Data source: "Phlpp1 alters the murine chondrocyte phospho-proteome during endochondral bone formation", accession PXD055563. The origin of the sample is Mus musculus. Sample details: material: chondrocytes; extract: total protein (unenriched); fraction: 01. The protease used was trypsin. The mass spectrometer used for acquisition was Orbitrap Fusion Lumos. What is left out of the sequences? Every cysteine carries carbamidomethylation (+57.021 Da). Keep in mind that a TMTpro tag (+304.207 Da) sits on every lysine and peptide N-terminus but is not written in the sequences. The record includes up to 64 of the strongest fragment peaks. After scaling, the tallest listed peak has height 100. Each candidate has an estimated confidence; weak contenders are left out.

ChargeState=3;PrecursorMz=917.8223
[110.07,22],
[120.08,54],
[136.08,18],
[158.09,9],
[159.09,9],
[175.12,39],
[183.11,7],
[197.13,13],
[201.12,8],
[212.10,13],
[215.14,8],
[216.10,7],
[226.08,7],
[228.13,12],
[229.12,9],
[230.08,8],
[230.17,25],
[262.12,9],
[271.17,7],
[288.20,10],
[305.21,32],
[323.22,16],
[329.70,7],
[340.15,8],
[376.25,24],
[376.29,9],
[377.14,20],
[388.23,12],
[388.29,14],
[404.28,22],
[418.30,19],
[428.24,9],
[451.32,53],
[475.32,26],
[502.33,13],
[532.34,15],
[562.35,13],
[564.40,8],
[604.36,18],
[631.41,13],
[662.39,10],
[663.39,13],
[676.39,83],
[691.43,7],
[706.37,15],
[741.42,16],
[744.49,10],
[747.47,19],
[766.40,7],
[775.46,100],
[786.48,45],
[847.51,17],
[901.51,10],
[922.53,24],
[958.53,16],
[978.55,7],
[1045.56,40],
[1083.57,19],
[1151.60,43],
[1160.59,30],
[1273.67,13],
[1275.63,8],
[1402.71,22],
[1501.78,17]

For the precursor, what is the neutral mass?
2750.445 Da. Working: subtract the proton mass 1.00728 from the m/z, then multiply by 3.

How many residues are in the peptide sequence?
Residue count: 23.

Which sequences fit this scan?
AVSNVFNDVVELDSGDGNITLLR
How sure: 99%
Next best: none

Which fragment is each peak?
120.08: F immonium; 158.09: y1-NH3; 175.12: y1; 197.13: internal IT-H2O; 201.12: internal VE-CO; 215.14: internal IT; 228.13: internal NI; 229.12: internal VE; 230.08: internal ND; 262.12: internal FN; 271.17: y2-NH3; 288.20: y2; 305.21: intact tag; 376.25: b1; 377.14: internal FND; 475.32: b2; 502.33: y4; 562.35: b3; 676.39: b4; 747.47: a5; 775.46: b5; 786.48: y7; 901.51: y8; 922.53: b6; 958.53: y9; 1045.56: y10; 1151.60: b8; 1160.59: y11; 1273.67: y12; 1402.71: y13; 1501.78: y14

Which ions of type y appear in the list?
y1, y2, y4, y7, y8, y9, y10, y11, y12, y13 and y14.

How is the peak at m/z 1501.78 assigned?
m/z 1501.78 is y14: the last 14 residues (VELDSGDGNITLLR), charge 1+.

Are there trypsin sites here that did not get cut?
The peptide contains none.